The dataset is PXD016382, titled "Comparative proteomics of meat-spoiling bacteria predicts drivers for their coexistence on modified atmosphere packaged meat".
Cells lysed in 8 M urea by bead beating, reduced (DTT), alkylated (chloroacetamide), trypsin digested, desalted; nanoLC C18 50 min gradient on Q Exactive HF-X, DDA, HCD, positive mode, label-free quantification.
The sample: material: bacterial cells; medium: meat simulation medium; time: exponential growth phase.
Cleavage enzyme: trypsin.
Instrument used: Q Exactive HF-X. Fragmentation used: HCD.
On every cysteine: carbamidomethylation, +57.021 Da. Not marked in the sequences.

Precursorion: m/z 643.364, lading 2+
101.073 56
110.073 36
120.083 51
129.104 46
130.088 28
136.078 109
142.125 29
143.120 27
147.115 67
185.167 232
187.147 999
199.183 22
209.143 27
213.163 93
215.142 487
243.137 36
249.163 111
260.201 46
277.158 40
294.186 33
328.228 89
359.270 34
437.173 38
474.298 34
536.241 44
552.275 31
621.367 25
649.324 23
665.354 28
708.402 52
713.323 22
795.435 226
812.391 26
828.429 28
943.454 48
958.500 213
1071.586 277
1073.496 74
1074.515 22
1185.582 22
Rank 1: TILYSSFDVIK
Match confidence: firm, 99%
Modified residues: none; Formula: C61H96N12O18; Theoretical neutral mass: 1284.6966 Da; Explained intensity: 85%; Backbone bonds with an ion: 9 of 10; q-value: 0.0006; Source protein: Small ribosomal subunit protein uS7 (rpsG, A0A2R7ZTN1); Protein positions: 41-51; Organism: Carnobacterium divergens; Specificity: one end was not made by the enzyme
Fragment ions:
120.083 → imm. F
129.104 → y1-H2O
130.088 → y1-NH3
136.078 → imm. Y
147.115 → y1
185.167 → VI-CO internal
187.147 → a2
213.163 → VI internal
215.142 → b2
249.163 → LY-CO internal
260.201 → y2
277.158 → LY internal
328.228 → b3
359.270 → y3
437.173 → SSFD internal
474.298 → y4
621.367 → y5
665.354 → b6
708.402 → y6
795.435 → y7
958.500 → y8
1071.586 → y9